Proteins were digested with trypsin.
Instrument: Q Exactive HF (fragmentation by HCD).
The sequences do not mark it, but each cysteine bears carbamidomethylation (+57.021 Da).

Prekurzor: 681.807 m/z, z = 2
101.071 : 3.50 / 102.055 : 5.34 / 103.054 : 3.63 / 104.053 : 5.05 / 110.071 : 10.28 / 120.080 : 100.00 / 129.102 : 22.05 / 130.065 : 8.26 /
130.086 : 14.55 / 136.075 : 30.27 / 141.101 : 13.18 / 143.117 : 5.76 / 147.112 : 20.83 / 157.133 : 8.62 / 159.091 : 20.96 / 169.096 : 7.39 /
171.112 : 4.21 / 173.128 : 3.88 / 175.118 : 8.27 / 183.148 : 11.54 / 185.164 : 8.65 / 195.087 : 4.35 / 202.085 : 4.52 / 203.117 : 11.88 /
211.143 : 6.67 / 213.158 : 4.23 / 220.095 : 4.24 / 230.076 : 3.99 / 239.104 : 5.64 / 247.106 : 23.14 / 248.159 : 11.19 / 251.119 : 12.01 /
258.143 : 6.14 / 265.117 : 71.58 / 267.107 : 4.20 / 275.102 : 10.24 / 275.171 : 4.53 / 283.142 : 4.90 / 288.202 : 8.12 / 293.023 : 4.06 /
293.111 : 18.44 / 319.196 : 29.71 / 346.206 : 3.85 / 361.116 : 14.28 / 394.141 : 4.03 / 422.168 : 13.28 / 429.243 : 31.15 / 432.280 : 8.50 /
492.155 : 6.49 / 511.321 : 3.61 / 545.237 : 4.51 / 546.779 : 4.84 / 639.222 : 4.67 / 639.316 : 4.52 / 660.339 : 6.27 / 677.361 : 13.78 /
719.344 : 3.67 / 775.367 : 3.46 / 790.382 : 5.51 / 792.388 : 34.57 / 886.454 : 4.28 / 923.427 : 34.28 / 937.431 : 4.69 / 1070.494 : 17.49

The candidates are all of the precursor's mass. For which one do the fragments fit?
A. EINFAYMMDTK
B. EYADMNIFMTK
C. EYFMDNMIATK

The answer is C. b and y ions matched in the spectrum: 2 for A, 4 for B and 9 for C.

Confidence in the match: 99%
Ion assignments: a1 (102.055); imm M (104.053); imm F (120.080); y1-18 (129.102); y1-17 (130.086); imm Y (136.075); y1 (147.112); internal DN (230.076); y2 (248.159); a2 (265.117); b2-18 (275.102); b2 (293.111); y3 (319.196); internal MDN (361.116); internal FMD (394.141); b3-18 (422.168); y4 (432.280); internal MDNM (492.155); y6-17 (660.339); y6 (677.361); y7-17 (775.367); y7 (792.388); y8 (923.427); y9 (1070.494)